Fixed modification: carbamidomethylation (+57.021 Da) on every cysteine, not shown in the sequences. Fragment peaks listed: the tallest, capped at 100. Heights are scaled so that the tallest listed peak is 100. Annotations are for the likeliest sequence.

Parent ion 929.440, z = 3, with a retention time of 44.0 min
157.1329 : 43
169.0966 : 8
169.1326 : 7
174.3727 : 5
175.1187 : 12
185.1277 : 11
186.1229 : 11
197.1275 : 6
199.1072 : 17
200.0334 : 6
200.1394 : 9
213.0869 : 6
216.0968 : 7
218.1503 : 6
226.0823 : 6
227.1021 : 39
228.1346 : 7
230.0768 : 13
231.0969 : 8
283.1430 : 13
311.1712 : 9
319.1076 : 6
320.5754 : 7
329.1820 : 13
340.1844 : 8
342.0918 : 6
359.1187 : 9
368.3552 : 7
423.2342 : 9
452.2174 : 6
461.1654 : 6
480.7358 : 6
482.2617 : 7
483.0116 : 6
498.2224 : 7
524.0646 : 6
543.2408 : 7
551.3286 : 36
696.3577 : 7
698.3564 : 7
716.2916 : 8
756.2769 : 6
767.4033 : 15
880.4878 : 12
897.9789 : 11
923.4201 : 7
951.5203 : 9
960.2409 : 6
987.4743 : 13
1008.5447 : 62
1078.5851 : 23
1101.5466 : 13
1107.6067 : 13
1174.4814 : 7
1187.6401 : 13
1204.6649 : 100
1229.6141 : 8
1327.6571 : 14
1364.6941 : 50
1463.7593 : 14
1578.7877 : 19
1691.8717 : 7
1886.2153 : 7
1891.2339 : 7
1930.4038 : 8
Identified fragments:
a2	157.1329
PV-CO internal	169.1326
y1	175.1187
b2	185.1277
PV internal	197.1275
VGA internal	228.1346
DN internal	230.0768
GNM[+15.9949] internal	319.1076
DNE internal	359.1187
y3	423.2342
b5	543.2408
y4	551.3286
y6	767.4033
y7	880.4878
y8	951.5203
y9	1008.5447
y10	1107.6067
y11-NH3	1187.6401
y11	1204.6649
y12	1364.6941
y13	1463.7593
y14	1578.7877
y15	1691.8717
Putative peptide: AIDNEFSGNM[+15.9949]IDVCPVGALTDKTFR (confident)
Modified residues: oxidation on M10; Chemical formula: C119H188N32O41S2; Theoretical neutral mass: 2785.3051 Da; Intensity explained: 55%; Source protein: NADH dehydrogenase subunit G (nuoG, A5FKK1); Residues: 194-218; Neutral mass: 2785.298 Da; Stretches of unproven order: A1-I2, D3-E5, F6-M10, T20-D21, T23-F24

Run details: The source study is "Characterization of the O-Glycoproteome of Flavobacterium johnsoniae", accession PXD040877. The specimen is from Flavobacterium johnsoniae UW101. Conditions of this sample: strain: UW101; extract: SDS-PAGE gel bands, trypsin digest. Protein digestion was performed with trypsin. Instrument: Orbitrap Fusion Lumos.